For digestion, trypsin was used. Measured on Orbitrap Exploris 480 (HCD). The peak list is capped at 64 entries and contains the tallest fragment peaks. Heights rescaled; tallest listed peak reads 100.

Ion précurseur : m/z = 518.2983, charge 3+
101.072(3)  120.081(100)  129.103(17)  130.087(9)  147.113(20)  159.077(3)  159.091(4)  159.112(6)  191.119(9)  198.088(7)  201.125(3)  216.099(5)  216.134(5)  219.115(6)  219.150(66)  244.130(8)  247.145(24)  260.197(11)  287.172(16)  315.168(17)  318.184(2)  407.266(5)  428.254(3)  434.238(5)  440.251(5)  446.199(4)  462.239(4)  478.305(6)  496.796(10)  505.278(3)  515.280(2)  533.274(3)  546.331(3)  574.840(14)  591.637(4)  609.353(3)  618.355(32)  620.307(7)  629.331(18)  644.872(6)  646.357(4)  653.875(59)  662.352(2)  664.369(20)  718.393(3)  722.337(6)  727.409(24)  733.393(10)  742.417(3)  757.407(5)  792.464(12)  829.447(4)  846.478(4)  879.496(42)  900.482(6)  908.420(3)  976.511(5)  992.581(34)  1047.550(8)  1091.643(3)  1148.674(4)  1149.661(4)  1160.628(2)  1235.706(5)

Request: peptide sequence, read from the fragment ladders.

Precursor m/z 518.2983 at 3+ works out to 1551.873 Da neutral mass.

The y-ion series, read from the C-terminus, with a start of 19.018 (water plus a proton):
y1 147.113: +128.095 = K
y2 260.197: +113.084 = L/I
y3 407.266: +147.069 = F
y4 478.305: +71.039 = A
y 664.369: +186.064 = a gap that fits W, or A + D, or E + G (order open)
y 792.464: +128.095 = K
y 879.496: +87.032 = S
y 992.581: +113.085 = L/I
y 1091.643: +99.062 = V
y 1148.674: +57.031 = G
y 1235.706: +87.032 = S
How far from the last y ion to MH+? 317.17 = residues left unassigned

Stepping through the b ions from the N-terminus, beginning from a proton (1.007):
b2 247.145: +246.138 = a gap that fits F + V (order open)
b3 318.184: +71.039 = A
b5 462.239: +144.055 = a gap that fits G + S (order open)

Together the steps give [gap 246.138]ASGVLSK[gap 186.064]AFLK, with each open stretch written as its mass. L = Leu or Ile.

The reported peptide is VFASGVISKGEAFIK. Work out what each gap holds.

VF weighs 246.137, for the gap of 246.138.
GE weighs 186.064, for the gap of 186.064.
Peptide mass: 1551.866 Da (calculated).

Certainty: 0.99
Fragment annotation:
- Imm-F, 120.081
- y1-H2O, 129.103
- y1-NH3, 130.087
- y1, 147.113
- internal-AS, 159.077
- internal-FA-CO, 191.119
- internal-ASG-H2O, 198.088
- internal-IS, 201.125
- internal-ASG, 216.099
- internal-SK, 216.134
- internal-FA, 219.115
- a2, 219.150
- internal-SGV, 244.130
- b2, 247.145
- y2, 260.197
- internal-KGE, 315.168
- b3, 318.184
- y3, 407.266
- a5, 434.238
- y8^2, 440.251
- b5, 462.239
- y4, 478.305
- y9^2, 496.796
- y10^2, 546.331
- y11^2, 574.840
- y12-H2O^2, 609.353
- y12^2, 618.355
- y13-H2O^2, 644.872
- y6-H2O, 646.357
- y13^2, 653.875
- y6, 664.369
- y14^2, 727.409
- y7, 792.464
- y8, 879.496
- y9, 992.581
- y10, 1091.643
- y11, 1148.674
- y12, 1235.706